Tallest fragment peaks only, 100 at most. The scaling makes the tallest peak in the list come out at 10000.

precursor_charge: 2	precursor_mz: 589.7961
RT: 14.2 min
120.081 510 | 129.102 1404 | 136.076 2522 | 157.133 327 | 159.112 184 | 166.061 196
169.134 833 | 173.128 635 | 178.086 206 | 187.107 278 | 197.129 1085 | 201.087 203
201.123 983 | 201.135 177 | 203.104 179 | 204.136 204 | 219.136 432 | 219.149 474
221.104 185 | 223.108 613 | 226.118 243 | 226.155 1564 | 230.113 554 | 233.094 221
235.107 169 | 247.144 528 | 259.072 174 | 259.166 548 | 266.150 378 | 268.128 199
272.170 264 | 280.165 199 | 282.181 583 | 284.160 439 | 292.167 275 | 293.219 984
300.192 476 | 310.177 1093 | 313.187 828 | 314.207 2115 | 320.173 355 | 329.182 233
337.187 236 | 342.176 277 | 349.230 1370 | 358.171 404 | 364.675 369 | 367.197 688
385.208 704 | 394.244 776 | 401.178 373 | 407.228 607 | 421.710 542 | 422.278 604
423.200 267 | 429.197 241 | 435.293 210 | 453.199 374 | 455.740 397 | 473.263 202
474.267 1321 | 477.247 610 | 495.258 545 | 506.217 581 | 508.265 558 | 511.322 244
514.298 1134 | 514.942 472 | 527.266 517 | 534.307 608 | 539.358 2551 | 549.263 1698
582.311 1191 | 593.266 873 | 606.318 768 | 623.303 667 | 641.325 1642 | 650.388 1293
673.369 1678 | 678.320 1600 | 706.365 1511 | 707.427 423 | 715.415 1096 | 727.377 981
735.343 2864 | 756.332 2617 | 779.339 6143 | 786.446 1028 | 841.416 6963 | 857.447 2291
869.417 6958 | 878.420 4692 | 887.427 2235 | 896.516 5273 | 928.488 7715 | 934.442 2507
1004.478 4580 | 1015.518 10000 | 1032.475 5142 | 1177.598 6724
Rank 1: YSADRYLYK - very high
Modifications: none
Elemental formula: C55H79N13O16
Mass error: +0.7 ppm
Matched intensity: 40%
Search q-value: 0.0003
Stretches of unproven order: D4-R5
Labelled peaks:
310.177 y2 +YK
857.447 y6
928.488 y7 +A
1015.518 y8 +S
508.265 y8++
593.266 b5
756.332 b6 +Y
869.417 b7 +L
1032.475 b8 +Y
129.102 y1-H2O
292.167 y2-H2O
455.740 y7-H2O++
233.094 b2-H2O
223.108 a2
841.416 a7
1004.478 a8
136.076 Imm-Y
Another precursor seems to contribute: SPVTQQPKPVV [z=2] - b3 284.160, y3 314.207, b4 385.208, y5 539.358, b6 641.325, y8 896.516

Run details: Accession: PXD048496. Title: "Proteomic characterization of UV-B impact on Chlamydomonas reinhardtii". Sample source (organism): Chlamydomonas reinhardtii. The study examines how UV-B exposure changes the proteome of the green alga Chlamydomonas reinhardtii, with attention to photoprotection and light-harvesting complex proteins. Cells were exposed to UV-B or kept under a UV-B-blocking filter, both under dim white light, for 16 h, in three biological replicates each. Sample details: material: cells, membrane-enriched pellet; treatment: UV-B; time: 16 h; medium: High Salt Medium. The digest was prepared with trypsin. The mass spectrometer was Q Exactive HF.